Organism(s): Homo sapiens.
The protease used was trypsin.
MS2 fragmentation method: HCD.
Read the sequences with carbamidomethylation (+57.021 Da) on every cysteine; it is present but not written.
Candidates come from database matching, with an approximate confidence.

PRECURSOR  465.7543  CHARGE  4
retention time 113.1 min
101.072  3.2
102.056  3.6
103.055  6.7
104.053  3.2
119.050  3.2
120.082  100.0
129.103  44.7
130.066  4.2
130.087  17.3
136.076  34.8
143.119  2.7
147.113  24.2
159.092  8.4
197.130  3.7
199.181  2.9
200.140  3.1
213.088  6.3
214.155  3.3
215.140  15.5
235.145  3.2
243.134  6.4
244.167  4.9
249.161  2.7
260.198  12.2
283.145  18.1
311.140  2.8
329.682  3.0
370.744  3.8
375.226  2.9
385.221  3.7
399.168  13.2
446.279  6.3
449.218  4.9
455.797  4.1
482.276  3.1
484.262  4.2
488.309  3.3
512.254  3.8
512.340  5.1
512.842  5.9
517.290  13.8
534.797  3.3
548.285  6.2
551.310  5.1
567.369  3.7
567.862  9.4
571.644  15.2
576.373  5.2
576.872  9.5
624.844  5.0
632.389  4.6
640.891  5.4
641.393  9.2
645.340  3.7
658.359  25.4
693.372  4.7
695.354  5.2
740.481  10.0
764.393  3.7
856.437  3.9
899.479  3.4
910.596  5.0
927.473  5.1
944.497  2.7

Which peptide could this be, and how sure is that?
1. FYVREPPNAKPDWLK (prob. 99%)

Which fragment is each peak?
147.113: y(1)
260.198: y(2)
446.279: y(3)
658.359: y(5)
329.682: y(5) 2+
534.797: y(9) 2+
517.290: y(13) 3+
571.644: y(14) 3+
311.140: b(2)
695.354: b(5)
129.103: y(1)-H2O
130.087: y(1)-NH3
385.221: y(6)-NH3 2+
283.145: a(2)
200.140: internal-AK
213.088: internal-PD
399.168: internal-PDW
482.276: internal-VREP
512.254: internal-PDWL
548.285: internal-YVRE
102.056: immonium E
120.082: immonium F
136.076: immonium Y
159.092: immonium W

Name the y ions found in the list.
y1, y2, y3, y5, y9, y13 and y14.